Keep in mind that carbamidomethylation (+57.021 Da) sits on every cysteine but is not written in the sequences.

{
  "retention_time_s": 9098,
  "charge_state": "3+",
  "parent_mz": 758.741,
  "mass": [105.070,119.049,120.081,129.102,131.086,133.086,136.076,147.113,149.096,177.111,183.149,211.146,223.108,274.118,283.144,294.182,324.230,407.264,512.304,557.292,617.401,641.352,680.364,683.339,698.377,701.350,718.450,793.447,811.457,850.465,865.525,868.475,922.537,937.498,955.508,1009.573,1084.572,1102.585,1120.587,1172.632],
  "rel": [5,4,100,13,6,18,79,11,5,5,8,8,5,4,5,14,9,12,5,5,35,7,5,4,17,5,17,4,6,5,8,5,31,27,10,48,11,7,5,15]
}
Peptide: (fo)-ILKEEGIGSFYSGFTPILFK
Confidence: 85%
Formula: C110H164N22O30 | Calculated monoisotopic mass: 2273.1984 Da | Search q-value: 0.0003 | Protein match: Mitochondrial phosphate carrier protein (MIR1, P23641) | Location: 160-179 | Species: Saccharomyces cerevisiae | Order taken from the database: I1-E4, P16-I17
Ion assignments: 120.081: Imm-F, 129.102: y1-H2O, 136.076: Imm-Y, 147.113: y1, 183.149: internal-PI-CO, 211.146: internal-PI, 294.182: y2, 324.230: internal-PIL, 407.264: y3, 512.304: b4, 617.401: y5, 641.352: b5, 680.364: b6-H2O, 698.377: b6, 718.450: y6, 793.447: b7-H2O, 811.457: b7, 850.465: b8-H2O, 865.525: y7, 868.475: b8, 922.537: y8, 937.498: b9-H2O, 955.508: b9, 1009.573: y9, 1084.572: b10-H2O, 1102.585: b10, 1172.632: y10

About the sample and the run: Sample species: Saccharomyces cerevisiae. Sample details: material: mitochondria. Protease for the digest: trypsin. Instrument used: Orbitrap Exploris 480.